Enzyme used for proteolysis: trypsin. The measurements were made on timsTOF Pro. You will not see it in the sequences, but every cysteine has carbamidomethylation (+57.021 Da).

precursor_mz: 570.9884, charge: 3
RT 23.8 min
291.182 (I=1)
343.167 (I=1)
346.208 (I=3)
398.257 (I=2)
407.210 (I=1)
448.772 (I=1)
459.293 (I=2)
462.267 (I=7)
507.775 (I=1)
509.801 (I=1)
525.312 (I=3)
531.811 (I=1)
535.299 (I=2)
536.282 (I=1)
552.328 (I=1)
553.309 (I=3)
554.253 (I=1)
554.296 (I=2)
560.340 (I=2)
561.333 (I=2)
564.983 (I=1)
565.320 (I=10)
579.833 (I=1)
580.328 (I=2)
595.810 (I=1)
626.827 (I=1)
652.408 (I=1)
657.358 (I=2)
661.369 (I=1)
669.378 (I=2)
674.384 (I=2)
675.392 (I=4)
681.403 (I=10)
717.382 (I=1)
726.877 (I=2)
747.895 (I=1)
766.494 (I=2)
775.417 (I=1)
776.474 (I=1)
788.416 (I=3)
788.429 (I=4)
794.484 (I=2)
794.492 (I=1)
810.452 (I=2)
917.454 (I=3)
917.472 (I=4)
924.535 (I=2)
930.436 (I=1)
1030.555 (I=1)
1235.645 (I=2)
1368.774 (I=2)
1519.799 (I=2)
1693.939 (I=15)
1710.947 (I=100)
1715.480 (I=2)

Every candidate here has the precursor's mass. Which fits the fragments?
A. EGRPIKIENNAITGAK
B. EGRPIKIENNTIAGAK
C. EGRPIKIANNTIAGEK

It's B: EGRPIKIENNTIAGAK.

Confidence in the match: almost certain
Ions assigned: precursor (1710.947) | precursor-NH3+++ (565.320) | b6 (681.403) | b8++ (462.267) | y8 (788.429) | y9 (917.472) | y4 (346.208) | a5 (525.312) | b5 (553.309) | b11-NH3 (1235.645) | y7 (674.384) | b5-H2O (535.299) | y7-NH3 (657.358) | y5 (459.293) | y13 (1368.774) | a7 (766.494) | y6 (560.340) | y10 (1030.555) | precursor-H2O+++ (564.983) | y11++ (579.833) | b7-H2O (776.474) | b5-NH3 (536.282) | b7 (794.492) | b11++ (626.827) | b3 (343.167)